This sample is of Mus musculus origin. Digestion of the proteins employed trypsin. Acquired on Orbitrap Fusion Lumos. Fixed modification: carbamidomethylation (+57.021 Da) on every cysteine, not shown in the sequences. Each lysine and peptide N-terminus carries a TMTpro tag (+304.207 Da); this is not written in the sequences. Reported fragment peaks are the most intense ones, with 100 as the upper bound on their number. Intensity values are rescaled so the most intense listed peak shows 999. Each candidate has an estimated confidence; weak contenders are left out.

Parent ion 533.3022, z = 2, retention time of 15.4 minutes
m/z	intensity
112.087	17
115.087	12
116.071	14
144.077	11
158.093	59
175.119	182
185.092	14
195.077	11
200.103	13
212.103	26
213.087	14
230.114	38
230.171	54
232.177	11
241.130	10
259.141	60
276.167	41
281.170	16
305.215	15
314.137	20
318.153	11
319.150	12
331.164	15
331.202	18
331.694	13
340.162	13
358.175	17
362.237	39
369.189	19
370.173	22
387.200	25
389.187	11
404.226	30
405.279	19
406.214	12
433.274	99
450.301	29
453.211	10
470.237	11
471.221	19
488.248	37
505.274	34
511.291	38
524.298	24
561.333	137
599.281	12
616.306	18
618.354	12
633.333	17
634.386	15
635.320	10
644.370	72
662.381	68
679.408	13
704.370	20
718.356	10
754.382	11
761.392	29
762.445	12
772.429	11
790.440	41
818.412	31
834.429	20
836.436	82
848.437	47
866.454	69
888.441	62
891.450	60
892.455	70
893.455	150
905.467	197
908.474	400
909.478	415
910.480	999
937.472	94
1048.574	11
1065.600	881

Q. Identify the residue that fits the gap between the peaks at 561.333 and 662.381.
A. A difference of 101.048 is observed; it matches threonine (T), residue mass 101.048.

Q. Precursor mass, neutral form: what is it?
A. The value is 1064.590 Da, the product of (m/z − 1.00728) and 2.

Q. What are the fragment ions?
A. {"immonium R-NH3": 112.09, "y1-NH3": 158.09, "y1": 175.12, "y2-NH3": 259.14, "y2": 276.17, "tag ion": 305.22, "b1": 362.24, "y3-NH3": 387.20, "y3": 404.23, "a2": 405.28, "b2": 433.27, "y4-NH3": 488.25, "y4": 505.27, "parent-H2O^2": 524.30, "b3": 561.33, "y5-NH3": 616.31, "y5": 633.33, "a4": 634.39, "b4-H2O": 644.37, "b4": 662.38, "y6": 704.37, "a5": 762.45, "b5-H2O": 772.43, "b5": 790.44, "parent": 1065.60}

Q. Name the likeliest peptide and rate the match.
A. GAQTQTR - 99%

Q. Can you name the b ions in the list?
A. b1, b2, b3, b4 and b5.

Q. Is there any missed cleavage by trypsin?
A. No missed cleavages.

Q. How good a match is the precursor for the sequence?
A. Error -0.1 ppm vs. calculated m/z 533.3022.

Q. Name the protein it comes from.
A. tRNA (adenine(58)-N(1))-methyltransferase catalytic subunit TRMT61A (Trmt61a, Q80XC2), residues 33 to 39.